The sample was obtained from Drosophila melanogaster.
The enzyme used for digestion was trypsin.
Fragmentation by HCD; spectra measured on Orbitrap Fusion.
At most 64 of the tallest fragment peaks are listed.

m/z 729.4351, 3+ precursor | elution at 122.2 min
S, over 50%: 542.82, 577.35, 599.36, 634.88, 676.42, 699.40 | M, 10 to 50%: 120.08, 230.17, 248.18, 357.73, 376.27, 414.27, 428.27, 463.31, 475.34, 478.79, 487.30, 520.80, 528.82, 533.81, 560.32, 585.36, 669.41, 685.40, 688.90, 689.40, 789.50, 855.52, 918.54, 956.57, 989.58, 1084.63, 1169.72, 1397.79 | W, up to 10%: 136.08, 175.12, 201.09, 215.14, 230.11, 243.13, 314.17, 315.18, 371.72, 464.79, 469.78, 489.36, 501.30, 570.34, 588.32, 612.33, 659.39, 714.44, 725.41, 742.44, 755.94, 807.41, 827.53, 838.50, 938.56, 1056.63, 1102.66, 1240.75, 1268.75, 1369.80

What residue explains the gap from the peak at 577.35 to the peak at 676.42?
The observed gap, 99.07, agrees with the residue mass of valine (V), 99.07.

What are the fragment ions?
y1 +K[TMT6plex] 376.27, y2 +S 463.31, y3 +N 577.35, y4 +V 676.42, y5 +L 789.50, y6 +E 918.54, y7 +A 989.58, y8 +L 1102.66, b2 +[TMT6plex]-RD 501.30, b3^2 +Q 315.18, b4 +I 742.44, b4^2 371.72, b5 +I 855.52, b5^2 428.27, b6 +T 956.57, b6^2 478.79, b7 +Q 1084.63, b7^2 542.82, b8^2 +L 599.36, b9 +A 1268.75, b9^2 634.88, b10 +E 1397.79, b10^2 699.40, b11^2 +L 755.94, y3-NH3 560.32, y4-NH3 659.39, b3-NH3 612.33, b4-NH3 725.41, b5-NH3 838.50, b6-H2O 938.56, b6-H2O^2 469.78, b7-H2O^2 533.81, a4 714.44, a5 827.53, a7 1056.63, a9 1240.75, a10 1369.80, internal AE 201.09, internal IT 215.14, internal TQ 230.11, internal EL 243.13, internal LAE 314.17, intact tag 230.17

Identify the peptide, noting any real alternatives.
{"[TMT6plex]-RDQIITQLAELVNSK[TMT6plex]": "99%"}

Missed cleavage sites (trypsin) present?
Yes, 1: after R1.

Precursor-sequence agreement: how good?
The calculated m/z equals 729.4351; accordingly, the error equals -0.1 ppm.

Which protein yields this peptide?
THUMP domain-containing protein 1 homolog (CG15014, Q9VZD8), residues 216 to 230.